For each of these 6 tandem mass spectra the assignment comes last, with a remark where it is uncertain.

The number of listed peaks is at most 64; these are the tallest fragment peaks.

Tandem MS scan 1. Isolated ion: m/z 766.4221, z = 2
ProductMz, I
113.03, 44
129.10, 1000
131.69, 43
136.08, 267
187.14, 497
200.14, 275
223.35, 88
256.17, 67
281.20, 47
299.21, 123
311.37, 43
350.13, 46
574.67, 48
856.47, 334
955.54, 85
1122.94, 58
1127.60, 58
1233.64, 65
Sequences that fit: {"AKVYDVPADELIAK": "highly likely, 90%"}
Monoisotopic mass: 1530.8294 Da
Protein's organism: Nitrososphaera viennensis
Measured neutral mass: 1530.830 Da
Peak assignments: 129.10 y1-H2O; 856.47 y8; 200.14 b2; 136.08 immonium Y; 299.21 b3; 955.54 y9; 1233.64 y11; 281.20 b3-H2O

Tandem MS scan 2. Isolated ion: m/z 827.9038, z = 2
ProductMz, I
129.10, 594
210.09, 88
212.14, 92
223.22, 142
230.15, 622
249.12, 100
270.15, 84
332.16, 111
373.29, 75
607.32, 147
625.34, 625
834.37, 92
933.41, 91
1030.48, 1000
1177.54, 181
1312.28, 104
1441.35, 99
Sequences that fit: {"FTTKFPVNGGANC(cam)NK": "highly likely, 90%"}
Monoisotopic mass: 1653.7933 Da
Protein's organism: Nitrososphaera viennensis
Measured neutral mass: 1653.793 Da
Peak assignments: 1030.48 y10; 625.34 b5; 230.15 internal-TK; 129.10 y1-H2O; 1177.54 y11; 607.32 b5-H2O; 332.16 b3-H2O; 249.12 b2; 212.14 internal-TK-H2O; 933.41 y9

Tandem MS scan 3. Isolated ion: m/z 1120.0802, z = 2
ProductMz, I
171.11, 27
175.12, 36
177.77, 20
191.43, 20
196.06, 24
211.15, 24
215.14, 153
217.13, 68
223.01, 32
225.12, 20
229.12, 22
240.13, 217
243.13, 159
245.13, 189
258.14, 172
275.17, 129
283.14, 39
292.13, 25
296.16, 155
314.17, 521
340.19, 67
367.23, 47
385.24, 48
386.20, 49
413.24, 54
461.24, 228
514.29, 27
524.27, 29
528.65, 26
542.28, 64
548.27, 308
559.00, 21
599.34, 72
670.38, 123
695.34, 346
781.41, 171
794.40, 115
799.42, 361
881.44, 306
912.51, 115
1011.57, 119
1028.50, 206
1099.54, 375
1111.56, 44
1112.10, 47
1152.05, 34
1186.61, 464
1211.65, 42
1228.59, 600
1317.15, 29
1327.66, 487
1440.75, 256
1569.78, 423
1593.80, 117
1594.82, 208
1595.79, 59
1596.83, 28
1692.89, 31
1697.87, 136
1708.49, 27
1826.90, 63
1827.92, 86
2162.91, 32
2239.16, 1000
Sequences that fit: {"EIAVEKELVEAFSVFSGEQK": "almost certain, 99%"}
Monoisotopic mass: 2238.1420 Da
Protein's organism: Nitrososphaera viennensis
Measured neutral mass: 2238.146 Da
Peak assignments: 2239.16 precursor; 1228.59 y11; 314.17 b3; 1327.66 y12; 1569.78 y14; 1099.54 y10; 799.42 b7; 695.34 y6; 548.27 y5; 881.44 y8; 1440.75 y13; 461.24 y4; 1028.50 y9; 258.14 y2-NH3; 781.41 b7-H2O; 243.13 b2; 296.16 b3-H2O; 215.14 a2; 1697.87 y15; 275.17 y2; 670.38 b6; 1011.57 b9; 912.51 b8; 794.40 y7; 542.28 b5; 1826.90 y16; 413.24 b4; 386.20 y3-H2O; 385.24 a4; 1111.56 precursor-NH3++; 1211.65 b11; 524.27 b5-H2O; 171.11 internal-AV; 514.29 a5; 292.13 internal-FSG; 229.12 internal-VE; 225.12 b2-H2O

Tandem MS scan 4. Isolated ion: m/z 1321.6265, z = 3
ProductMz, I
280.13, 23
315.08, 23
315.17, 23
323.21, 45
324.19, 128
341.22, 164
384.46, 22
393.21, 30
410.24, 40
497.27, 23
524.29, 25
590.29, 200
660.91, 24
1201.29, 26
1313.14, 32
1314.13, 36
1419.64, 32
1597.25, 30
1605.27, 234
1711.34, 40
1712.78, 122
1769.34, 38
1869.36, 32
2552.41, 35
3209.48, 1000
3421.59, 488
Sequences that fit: {"QVLSNPDPNNC(cam)VFMLIDRVETTPFNQEVDQATDR": "about even, 60%", "none of these": "about even, 40%"}
Measured neutral mass: 3961.858 Da
Peak assignments: 3209.48 y27; 3421.59 y29; 1605.27 y27++; 590.29 y5; 341.22 b3; 324.19 b3-NH3; 1712.78 b15-NH3; 323.21 b3-H2O; 410.24 b4-H2O; 1419.64 y12; 1313.14 y22++; 524.29 b5-H2O; 315.17 internal-LSN

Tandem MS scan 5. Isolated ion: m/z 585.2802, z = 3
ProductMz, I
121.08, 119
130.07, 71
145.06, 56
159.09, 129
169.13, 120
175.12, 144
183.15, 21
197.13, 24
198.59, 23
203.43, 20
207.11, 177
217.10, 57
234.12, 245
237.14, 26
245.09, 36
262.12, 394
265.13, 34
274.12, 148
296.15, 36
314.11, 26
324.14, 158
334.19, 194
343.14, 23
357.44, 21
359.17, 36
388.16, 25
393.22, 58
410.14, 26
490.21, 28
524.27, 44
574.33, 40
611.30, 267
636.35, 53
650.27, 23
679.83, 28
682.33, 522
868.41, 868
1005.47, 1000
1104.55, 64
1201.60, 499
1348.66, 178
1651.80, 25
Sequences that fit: {"GSFNFPVHWASMFAR": "almost certain, 99%"}
Monoisotopic mass: 1752.8195 Da
Protein's organism: Nitrososphaera viennensis
Measured neutral mass: 1752.819 Da
Peak assignments: 1005.47 y8; 868.41 y7; 682.33 y6; 1201.60 y10; 262.12 internal-FN; 611.30 y5; 234.12 internal-FN-CO; 334.19 internal-PVH; 1348.66 y11; 324.14 internal-HW; 274.12 b3-H2O; 175.12 y1; 159.09 immonium W; 169.13 internal-PV-CO; 1104.55 y9; 393.22 y3; 145.06 b2; 524.27 y4; 296.15 internal-HW-CO; 359.17 internal-NFP; 237.14 internal-VH; 388.16 b4-H2O; 197.13 internal-PV

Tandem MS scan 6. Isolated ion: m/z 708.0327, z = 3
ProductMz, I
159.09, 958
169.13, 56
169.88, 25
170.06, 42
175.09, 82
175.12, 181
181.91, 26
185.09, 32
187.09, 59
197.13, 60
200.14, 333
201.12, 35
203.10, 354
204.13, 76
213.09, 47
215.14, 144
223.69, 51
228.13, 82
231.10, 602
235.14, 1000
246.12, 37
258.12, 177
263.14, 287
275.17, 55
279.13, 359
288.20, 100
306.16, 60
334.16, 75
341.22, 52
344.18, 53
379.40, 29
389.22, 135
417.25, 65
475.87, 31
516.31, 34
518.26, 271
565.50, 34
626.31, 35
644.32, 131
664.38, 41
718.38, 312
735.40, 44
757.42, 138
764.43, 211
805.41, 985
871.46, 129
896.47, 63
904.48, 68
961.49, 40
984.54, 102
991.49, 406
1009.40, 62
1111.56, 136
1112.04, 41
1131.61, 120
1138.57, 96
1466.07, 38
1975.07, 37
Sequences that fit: {"NILKETDGIFWSSIENAGK": "almost certain, 99%"}
Monoisotopic mass: 2121.0742 Da
Protein's organism: Nitrososphaera viennensis
Measured neutral mass: 2121.076 Da
Peak assignments: 805.41 y8; 159.09 immonium W; 231.10 internal-ET; 991.49 y9; 203.10 internal-ET-CO; 200.14 a2; 718.38 y7; 518.26 y5; 389.22 y4; 871.46 b8; 1131.61 b10; 984.54 b9; 1138.57 y10; 228.13 b2; 204.13 y2; 334.16 internal-FW; 306.16 internal-FW-CO; 275.17 y3; 341.22 b3; 213.09 internal-ET-H2O; 201.12 internal-SI; 626.31 y11++

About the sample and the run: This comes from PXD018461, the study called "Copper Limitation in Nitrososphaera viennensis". Sample species: Nitrososphaera viennensis EN76. The digesting enzyme was trypsin. MS used: Q Exactive Plus. Fragment m/z values are singly charged equivalents where a charge could be assigned, and as recorded otherwise.